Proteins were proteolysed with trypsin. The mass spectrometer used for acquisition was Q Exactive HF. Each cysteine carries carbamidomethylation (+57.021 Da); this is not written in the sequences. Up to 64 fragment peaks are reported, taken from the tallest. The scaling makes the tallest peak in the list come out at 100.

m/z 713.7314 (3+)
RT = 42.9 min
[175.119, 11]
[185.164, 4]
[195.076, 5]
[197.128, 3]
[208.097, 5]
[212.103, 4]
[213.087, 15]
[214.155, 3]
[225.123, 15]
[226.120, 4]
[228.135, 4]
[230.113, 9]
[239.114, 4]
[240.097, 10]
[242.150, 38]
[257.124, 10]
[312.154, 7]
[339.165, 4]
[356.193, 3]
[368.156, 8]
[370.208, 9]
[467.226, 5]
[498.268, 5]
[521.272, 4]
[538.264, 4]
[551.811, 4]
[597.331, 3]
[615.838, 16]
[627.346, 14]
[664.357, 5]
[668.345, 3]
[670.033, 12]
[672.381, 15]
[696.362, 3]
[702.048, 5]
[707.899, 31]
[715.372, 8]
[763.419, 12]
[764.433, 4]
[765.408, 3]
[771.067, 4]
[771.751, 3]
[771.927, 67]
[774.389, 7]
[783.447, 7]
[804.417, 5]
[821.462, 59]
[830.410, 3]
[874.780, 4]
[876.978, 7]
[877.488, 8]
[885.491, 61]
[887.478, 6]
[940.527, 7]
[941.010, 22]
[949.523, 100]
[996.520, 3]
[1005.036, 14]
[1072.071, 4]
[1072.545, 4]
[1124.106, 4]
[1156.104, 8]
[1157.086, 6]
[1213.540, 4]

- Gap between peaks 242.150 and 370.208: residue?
  A gap of 128.058 fits glutamine (Q), residue mass 128.059.

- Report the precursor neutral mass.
  That works out to 2138.172 Da: (m/z − 1.00728) × 3.

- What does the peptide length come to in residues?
  It contains 18 residues.

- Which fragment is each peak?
  175.119 [y1]; 783.447 [y7]; 551.811 [y9++]; 615.838 [y10++]; 672.381 [y11++]; 707.899 [y12++]; 771.927 [y13++]; 821.462 [y14++]; 885.491 [y15++]; 949.523 [y16++]; 242.150 [b2]; 370.208 [b3]; 498.268 [b4]; 597.331 [b5]; 763.419 [y13-NH3++]; 876.978 [y15-NH3++]; 941.010 [y16-NH3++]; 1005.036 [y17-NH3++]; 225.123 [b2-NH3]; 214.155 [a2]; 228.135 [internal QV]; 257.124 [internal QQ]; 356.193 [internal QQV]

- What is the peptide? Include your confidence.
  LQQQVQAIQYRPAQQIAR, very strong

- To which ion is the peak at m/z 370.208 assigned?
  m/z 370.208 is b3: the first 3 residues (LQQ), charge 1+.